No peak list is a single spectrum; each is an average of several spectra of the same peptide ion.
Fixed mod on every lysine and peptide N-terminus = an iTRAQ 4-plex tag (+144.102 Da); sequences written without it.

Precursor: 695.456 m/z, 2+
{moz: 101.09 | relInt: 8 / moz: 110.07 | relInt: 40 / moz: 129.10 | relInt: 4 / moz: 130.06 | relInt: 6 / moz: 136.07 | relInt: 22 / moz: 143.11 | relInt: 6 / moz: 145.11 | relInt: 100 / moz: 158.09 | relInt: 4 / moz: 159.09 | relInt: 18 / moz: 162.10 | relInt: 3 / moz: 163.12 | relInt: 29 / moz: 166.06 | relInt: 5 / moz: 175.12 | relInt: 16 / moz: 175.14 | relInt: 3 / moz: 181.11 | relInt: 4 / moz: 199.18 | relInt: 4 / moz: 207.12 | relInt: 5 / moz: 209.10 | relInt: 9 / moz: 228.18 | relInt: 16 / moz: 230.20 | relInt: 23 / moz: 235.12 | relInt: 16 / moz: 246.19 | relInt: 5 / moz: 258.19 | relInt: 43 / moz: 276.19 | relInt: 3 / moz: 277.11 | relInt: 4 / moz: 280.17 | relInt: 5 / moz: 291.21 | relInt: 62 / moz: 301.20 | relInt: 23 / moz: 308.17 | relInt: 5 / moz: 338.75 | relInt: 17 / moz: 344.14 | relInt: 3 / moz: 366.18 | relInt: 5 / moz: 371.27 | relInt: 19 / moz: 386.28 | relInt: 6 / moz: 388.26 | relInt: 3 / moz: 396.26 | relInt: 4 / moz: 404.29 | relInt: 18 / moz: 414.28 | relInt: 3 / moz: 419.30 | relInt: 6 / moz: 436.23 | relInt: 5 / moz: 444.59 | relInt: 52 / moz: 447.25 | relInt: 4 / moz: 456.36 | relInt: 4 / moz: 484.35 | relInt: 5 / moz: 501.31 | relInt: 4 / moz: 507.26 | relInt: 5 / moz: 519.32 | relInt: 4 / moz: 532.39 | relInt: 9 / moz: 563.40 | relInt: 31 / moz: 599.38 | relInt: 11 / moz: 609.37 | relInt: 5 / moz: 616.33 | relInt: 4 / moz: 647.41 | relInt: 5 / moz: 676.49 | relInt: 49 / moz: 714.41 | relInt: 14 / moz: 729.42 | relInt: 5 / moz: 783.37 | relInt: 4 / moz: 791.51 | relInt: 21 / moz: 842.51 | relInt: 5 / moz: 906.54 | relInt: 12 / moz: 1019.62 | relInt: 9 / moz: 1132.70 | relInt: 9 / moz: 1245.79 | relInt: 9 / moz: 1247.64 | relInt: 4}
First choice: LLLDDLKK, very high
Molecular formula: C56[13C]9H116N13[15N]3O16
Calculated monoisotopic mass: 1388.8968 Da
Explained intensity: 49%
Backbone bonds with an ion: 7 of 7
Order not fixed by the main ion series: none
Labelled peaks:
{moz: 101.09 | relInt: 8 | id: none / moz: 110.07 | relInt: 40 | id: none / moz: 129.10 | relInt: 4 | id: none / moz: 130.06 | relInt: 6 | id: none / moz: 136.07 | relInt: 22 | id: none / moz: 143.11 | relInt: 6 | id: none / moz: 145.11 | relInt: 100 | id: intact tag / moz: 158.09 | relInt: 4 | id: none / moz: 159.09 | relInt: 18 | id: none / moz: 162.10 | relInt: 3 | id: none / moz: 163.12 | relInt: 29 | id: none / moz: 166.06 | relInt: 5 | id: none / moz: 175.12 | relInt: 16 | id: none / moz: 175.14 | relInt: 3 | id: none / moz: 181.11 | relInt: 4 | id: none / moz: 199.18 | relInt: 4 | id: none / moz: 207.12 | relInt: 5 | id: none / moz: 209.10 | relInt: 9 | id: none / moz: 228.18 | relInt: 16 | id: none / moz: 230.20 | relInt: 23 | id: a1 / moz: 235.12 | relInt: 16 | id: none / moz: 246.19 | relInt: 5 | id: none / moz: 258.19 | relInt: 43 | id: b1 / moz: 276.19 | relInt: 3 | id: none / moz: 277.11 | relInt: 4 | id: none / moz: 280.17 | relInt: 5 | id: none / moz: 291.21 | relInt: 62 | id: y1 / moz: 301.20 | relInt: 23 | id: none / moz: 308.17 | relInt: 5 | id: none / moz: 338.75 | relInt: 17 | id: none / moz: 344.14 | relInt: 3 | id: LDD internal / moz: 366.18 | relInt: 5 | id: none / moz: 371.27 | relInt: 19 | id: b2 / moz: 386.28 | relInt: 6 | id: none / moz: 388.26 | relInt: 3 | id: none / moz: 396.26 | relInt: 4 | id: y4++ / moz: 404.29 | relInt: 18 | id: none / moz: 414.28 | relInt: 3 | id: none / moz: 419.30 | relInt: 6 | id: none / moz: 436.23 | relInt: 5 | id: none / moz: 444.59 | relInt: 52 | id: none / moz: 447.25 | relInt: 4 | id: none / moz: 456.36 | relInt: 4 | id: a3 / moz: 484.35 | relInt: 5 | id: b3 / moz: 501.31 | relInt: 4 | id: y6-H2O++ / moz: 507.26 | relInt: 5 | id: none / moz: 519.32 | relInt: 4 | id: none / moz: 532.39 | relInt: 9 | id: none / moz: 563.40 | relInt: 31 | id: y2 / moz: 599.38 | relInt: 11 | id: b4 / moz: 609.37 | relInt: 5 | id: none / moz: 616.33 | relInt: 4 | id: DDLK internal / moz: 647.41 | relInt: 5 | id: none / moz: 676.49 | relInt: 49 | id: y3 / moz: 714.41 | relInt: 14 | id: b5 / moz: 729.42 | relInt: 5 | id: none / moz: 783.37 | relInt: 4 | id: none / moz: 791.51 | relInt: 21 | id: y4 / moz: 842.51 | relInt: 5 | id: none / moz: 906.54 | relInt: 12 | id: y5 / moz: 1019.62 | relInt: 9 | id: y6 / moz: 1132.70 | relInt: 9 | id: y7 / moz: 1245.79 | relInt: 9 | id: none / moz: 1247.64 | relInt: 4 | id: none}

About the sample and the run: Taxonomy: Arabidopsis thaliana. The fragmentation method was HCD.